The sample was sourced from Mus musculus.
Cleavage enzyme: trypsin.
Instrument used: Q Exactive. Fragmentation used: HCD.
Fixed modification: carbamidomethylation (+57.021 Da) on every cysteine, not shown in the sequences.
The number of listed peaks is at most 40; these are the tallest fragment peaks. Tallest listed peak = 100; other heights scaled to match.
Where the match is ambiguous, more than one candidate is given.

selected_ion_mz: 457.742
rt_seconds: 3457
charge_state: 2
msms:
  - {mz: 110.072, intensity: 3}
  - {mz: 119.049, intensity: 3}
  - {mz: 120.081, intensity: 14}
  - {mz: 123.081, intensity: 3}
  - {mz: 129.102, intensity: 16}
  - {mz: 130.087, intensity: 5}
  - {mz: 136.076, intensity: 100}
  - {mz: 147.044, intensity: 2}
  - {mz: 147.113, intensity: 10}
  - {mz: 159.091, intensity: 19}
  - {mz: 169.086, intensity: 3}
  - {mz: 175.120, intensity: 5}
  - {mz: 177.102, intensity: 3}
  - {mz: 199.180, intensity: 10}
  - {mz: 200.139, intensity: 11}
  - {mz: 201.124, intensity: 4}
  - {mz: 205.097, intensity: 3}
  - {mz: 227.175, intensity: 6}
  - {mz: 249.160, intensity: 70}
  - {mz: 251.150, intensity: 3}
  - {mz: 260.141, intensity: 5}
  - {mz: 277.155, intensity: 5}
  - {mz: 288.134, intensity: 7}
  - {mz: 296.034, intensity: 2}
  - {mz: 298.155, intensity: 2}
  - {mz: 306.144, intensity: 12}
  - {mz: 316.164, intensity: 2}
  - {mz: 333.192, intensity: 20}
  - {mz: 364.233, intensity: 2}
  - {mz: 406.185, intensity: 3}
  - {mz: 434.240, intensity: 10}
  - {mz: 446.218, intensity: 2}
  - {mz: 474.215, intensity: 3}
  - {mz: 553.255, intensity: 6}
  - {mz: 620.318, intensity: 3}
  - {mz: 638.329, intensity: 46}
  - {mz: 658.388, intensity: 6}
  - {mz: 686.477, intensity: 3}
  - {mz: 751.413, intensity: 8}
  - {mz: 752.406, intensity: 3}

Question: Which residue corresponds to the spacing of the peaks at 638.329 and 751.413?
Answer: Gap: 113.084 | Match: leucine or isoleucine (L/I) | Residue mass: 113.084

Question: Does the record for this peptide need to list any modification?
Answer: No, none to report.

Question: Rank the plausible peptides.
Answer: YIGFTWK
Estimated confidence: almost certain

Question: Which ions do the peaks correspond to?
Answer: 136.076 imm. Y | 249.160 a2 | 638.329 y5 | 333.192 y2 | 159.091 imm. W | 129.102 y1-H2O | 120.081 imm. F | 306.144 internal-GFT | 147.113 y1 | 434.240 y3 | 751.413 y6 | 288.134 internal-TW | 277.155 b2 | 260.141 internal-TW-CO | 130.087 y1-NH3 | 620.318 y5-H2O | 177.102 internal-GF-CO | 205.097 internal-GF | 316.164 b3-H2O

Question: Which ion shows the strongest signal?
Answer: It is imm. Y at m/z 136.076: the immonium ion of tyrosine.

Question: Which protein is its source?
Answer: Intraflagellar transport protein 57 homolog (Ift57, Q8BXG3), residues 158 to 164.

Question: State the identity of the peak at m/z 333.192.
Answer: At m/z 333.192: y2, corresponding to the last 2 residues (WK), charge 1+.